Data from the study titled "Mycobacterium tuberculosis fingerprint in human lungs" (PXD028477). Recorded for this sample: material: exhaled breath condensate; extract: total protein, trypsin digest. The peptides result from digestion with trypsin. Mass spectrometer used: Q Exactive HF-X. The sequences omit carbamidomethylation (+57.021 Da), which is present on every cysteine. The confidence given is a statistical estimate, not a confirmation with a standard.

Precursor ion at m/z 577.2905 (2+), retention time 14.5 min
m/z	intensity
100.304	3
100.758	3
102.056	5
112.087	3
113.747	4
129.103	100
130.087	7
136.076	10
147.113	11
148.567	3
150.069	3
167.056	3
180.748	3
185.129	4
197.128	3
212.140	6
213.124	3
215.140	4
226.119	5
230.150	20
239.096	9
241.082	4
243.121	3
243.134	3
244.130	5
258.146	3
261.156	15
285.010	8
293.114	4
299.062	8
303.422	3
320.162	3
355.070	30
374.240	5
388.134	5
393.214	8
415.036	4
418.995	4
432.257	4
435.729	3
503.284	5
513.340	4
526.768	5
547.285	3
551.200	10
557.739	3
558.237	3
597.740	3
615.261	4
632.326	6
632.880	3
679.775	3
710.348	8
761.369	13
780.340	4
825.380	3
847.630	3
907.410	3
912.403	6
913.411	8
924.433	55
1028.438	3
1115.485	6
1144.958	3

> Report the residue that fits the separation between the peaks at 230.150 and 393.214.
Subtraction gives 163.064, which matches the residue mass of tyrosine (Y) (163.063).

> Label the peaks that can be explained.
y1-H2O	129.103
y7	924.433
b2	230.150
y2	261.156
y6	761.369
y1	147.113
internal YEEE	551.200
immonium Y	136.076
b3	393.214
y1-NH3	130.087
y5	632.326
b2-H2O	212.140
y3	374.240
y8++	526.768
internal EEE	388.134
y2-NH3	244.130
immonium E	102.056
y4	503.284
b6	780.340
y7-NH3	907.410
b2-NH3	213.124

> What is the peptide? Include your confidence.
TKYEEEINK (confidence 99%)
Looks chimeric with: QEIENSDSDYDREK [z=3] - y3 432.257, y4 547.285, y5 710.348, y6 825.380, y7 912.403